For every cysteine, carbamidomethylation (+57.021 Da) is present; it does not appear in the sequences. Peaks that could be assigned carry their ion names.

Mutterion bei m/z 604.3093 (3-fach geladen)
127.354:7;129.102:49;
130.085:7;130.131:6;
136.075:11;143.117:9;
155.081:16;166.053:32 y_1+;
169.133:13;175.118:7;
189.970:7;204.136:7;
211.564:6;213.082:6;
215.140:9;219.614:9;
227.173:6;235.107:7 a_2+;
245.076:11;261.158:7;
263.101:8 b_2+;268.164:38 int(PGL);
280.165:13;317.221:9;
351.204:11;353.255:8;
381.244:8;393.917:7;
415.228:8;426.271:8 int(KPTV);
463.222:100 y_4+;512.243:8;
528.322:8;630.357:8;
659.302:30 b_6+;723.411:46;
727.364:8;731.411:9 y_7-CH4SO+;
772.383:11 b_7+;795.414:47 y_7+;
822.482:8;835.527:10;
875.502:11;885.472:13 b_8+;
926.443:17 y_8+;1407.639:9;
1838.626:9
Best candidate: FDEPGLILMGFKPTVM(+15.99) (90%)
Calculated mass: 1809.9045 Da
Mass error: +0.9 ppm
Bonds covered: 7 of 15
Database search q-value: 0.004
Species: Mus musculus
Measured neutral mass: 1809.906 Da
Specificity: one end was not made by the enzyme

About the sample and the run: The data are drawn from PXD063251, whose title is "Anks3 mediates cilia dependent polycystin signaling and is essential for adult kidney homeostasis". The sample material stems from Mus musculus. Proteolysis was carried out with trypsin. Instrument used: Q Exactive Plus.